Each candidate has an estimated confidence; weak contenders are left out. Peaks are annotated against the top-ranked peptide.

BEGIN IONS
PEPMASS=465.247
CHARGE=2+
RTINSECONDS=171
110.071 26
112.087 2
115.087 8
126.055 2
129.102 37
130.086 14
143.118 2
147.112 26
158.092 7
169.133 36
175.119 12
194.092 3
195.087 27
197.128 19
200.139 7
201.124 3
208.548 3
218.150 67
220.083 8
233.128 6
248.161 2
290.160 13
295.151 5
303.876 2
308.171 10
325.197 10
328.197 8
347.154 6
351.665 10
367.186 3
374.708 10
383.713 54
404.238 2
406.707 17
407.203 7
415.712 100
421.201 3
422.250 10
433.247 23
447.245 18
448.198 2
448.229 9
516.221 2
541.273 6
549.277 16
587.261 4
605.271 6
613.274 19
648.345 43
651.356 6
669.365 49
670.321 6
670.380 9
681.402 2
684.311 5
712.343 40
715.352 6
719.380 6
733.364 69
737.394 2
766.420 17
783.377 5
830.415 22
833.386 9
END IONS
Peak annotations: 147.112 y1 +K | 218.150 y2 +A | 733.364 y6 | 367.186 y6^2 | 830.415 y7 +P | 415.712 y7^2 | 197.128 b2 +VP | 712.343 b6 | 783.377 b7 +A | 129.102 y1-H2O | 130.086 y1-NH3 | 200.139 y2-H2O | 201.124 y2-NH3 | 669.365 y6-CH4SO | 715.352 y6-H2O | 766.420 y7-CH4SO | 383.713 y7-CH4SO^2 | 406.707 y7-H2O^2 | 407.203 y7-NH3^2 | 648.345 b6-CH4SO | 719.380 b7-CH4SO | 169.133 a2 | 433.247 precursor-CH4SO^2 | 516.221 internal PRM(ox)D | 587.261 internal PRM(ox)DA | 613.274 internal PPRM(ox)D | 684.311 internal PPRM(ox)DA | 112.087 imm. R-NH3
Top candidate: VPPRM(ox)DAK
How sure: 50%
Runners-up: something else 50%
Neutral mass: 928.479 Da

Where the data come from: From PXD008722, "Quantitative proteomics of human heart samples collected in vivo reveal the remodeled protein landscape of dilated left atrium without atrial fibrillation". Sampled organism(s): Homo sapiens. Recorded for this sample: material: right atrium biopsy; clinical group: mitral valve regurgitation; fraction: 9. The protease here was trypsin. Note that the data were acquired on Q Exactive with HCD fragmentation.